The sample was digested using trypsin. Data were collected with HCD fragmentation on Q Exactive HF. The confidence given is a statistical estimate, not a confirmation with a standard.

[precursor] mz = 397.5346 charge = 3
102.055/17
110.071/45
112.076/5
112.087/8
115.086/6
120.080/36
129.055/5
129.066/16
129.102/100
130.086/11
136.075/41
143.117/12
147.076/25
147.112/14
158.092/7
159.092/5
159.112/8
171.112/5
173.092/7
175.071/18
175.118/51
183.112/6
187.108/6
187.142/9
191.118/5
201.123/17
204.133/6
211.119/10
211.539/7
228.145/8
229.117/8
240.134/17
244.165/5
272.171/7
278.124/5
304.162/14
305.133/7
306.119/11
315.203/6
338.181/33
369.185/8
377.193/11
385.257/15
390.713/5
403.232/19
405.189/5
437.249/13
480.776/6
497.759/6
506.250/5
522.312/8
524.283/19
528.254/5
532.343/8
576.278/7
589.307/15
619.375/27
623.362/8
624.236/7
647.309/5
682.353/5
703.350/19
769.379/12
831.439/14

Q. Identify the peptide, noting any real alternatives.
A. QGHVSGTSVYR (99%)

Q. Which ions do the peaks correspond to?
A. 110.071: H immonium; 112.087: R-NH3 immonium; 136.075: Y immonium; 158.092: a2; 175.118: y1; 304.162: y5-H2O++; 305.133: b3-H2O; 306.119: b3-NH3; 338.181: y2; 405.189: b4-NH3; 437.249: y3; 524.283: y4; 682.353: y6; 769.379: y7

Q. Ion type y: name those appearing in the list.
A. y1, y2, y3, y4, y6 and y7.

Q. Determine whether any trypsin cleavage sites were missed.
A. No site was missed.